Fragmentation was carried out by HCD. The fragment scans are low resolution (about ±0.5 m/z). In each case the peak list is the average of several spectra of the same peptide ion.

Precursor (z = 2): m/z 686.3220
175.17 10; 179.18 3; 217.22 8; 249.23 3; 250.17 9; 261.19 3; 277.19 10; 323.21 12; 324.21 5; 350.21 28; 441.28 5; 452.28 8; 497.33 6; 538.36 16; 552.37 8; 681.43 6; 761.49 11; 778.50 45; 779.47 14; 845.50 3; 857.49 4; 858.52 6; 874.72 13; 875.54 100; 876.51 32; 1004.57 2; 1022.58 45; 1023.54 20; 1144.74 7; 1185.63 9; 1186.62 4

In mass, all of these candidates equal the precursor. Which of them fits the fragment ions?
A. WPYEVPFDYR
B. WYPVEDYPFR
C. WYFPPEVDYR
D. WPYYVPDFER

C
Matching b and y ions: 2 for A, 4 for B, 9 for C and 2 for D.

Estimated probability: 99%
Labelled peaks: y1 175.17, y4 552.37, y5 681.43, y6 778.50, y7 875.54, y8 1022.58, y9 1185.63, b2 350.21, b3 497.33, y6-NH3 761.49, y7-H2O 857.49, y7-NH3 858.52, y8-H2O 1004.57, y6 isotope 779.47, y7 isotope 876.51, y8 isotope 1023.54, y9 isotope 1186.62